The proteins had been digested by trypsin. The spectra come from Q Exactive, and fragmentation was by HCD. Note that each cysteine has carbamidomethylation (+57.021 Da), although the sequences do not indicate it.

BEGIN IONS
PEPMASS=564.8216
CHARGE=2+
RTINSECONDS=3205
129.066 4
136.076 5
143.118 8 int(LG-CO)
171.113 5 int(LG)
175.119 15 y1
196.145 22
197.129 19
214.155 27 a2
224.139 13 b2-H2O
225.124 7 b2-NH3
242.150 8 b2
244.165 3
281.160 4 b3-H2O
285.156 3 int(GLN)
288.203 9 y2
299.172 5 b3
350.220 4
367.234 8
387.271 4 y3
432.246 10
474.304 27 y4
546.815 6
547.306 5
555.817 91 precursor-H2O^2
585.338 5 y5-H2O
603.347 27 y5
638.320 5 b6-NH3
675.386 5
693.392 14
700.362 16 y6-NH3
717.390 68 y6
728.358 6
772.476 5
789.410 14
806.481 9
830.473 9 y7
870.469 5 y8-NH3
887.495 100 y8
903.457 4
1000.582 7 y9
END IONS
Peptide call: QLGLNESVLR - high
Modified residues: none | Formula: C48H85N15O16 | Calculated monoisotopic mass: 1127.6299 Da | Mass error: -1.1 ppm | Share of listed intensity explained: 77% | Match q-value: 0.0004 | Neutral mass: 1127.629 Da